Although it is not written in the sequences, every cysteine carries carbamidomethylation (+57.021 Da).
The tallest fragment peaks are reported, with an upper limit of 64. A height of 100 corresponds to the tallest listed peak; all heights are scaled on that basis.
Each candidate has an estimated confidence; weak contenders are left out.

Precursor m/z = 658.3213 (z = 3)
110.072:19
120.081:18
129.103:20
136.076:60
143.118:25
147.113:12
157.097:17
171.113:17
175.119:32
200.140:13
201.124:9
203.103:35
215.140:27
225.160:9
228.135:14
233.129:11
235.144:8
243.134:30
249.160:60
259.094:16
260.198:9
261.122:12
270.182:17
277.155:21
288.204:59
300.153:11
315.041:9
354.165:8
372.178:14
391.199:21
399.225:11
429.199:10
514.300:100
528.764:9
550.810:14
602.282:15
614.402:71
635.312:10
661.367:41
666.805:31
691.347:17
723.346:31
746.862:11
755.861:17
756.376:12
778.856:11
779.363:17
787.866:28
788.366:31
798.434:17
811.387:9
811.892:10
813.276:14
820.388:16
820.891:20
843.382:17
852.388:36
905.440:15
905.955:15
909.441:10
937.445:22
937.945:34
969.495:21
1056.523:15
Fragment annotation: 175.119 [y1] | 288.204 [y2] | 514.300 [y4] | 661.367 [y5] | 798.434 [y6] | 969.495 [y8] | 1056.523 [y9] | 528.764 [y9^2] | 602.282 [y10^2] | 666.805 [y11^2] | 723.346 [y12^2] | 787.866 [y13^2] | 852.388 [y14^2] | 937.445 [y16^2] | 157.097 [b2] | 270.182 [b3] | 399.225 [b4] | 778.856 [b14^2] | 843.382 [b15^2] | 391.199 [y6-NH3^2] | 691.347 [y12-CH4SO^2] | 779.363 [y13-NH3^2] | 820.388 [y14-CH4SO^2] | 905.440 [y16-CH4SO^2] | 129.103 [a2] | 143.118 [GL-CO internal] | 171.113 [GL internal] | 215.140 [LE-CO internal] | 243.134 [LE internal] | 259.094 [EE internal] | 354.165 [LEE-H2O internal] | 372.178 [LEE internal] | 429.199 [GLEE internal] | 110.072 [immonium H] | 120.081 [immonium F] | 788.366 [y13^2 13C] | 820.891 [y14-CH4SO^2 13C] | 937.945 [y16^2 13C]
Putative peptide: VGLEELEM[Oxidation]SGNHFPEIR
Confidence in the match: 0.99
PTMs: oxidation on M8
Elemental formula: C85H133N23O29S
Monoisotopic mass: 1971.9360 Da
Error: +3.1 ppm
Intensity explained: 65%
Bond coverage: 15 of 16
Protein: Leucine-rich repeat-containing protein 4 (LRRC4, Q9HBW1)
Location: 218-234
Taxon: Homo sapiens
Neutral mass: 1971.942 Da

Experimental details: The sample material stems from Homo sapiens. Fragmentation by HCD.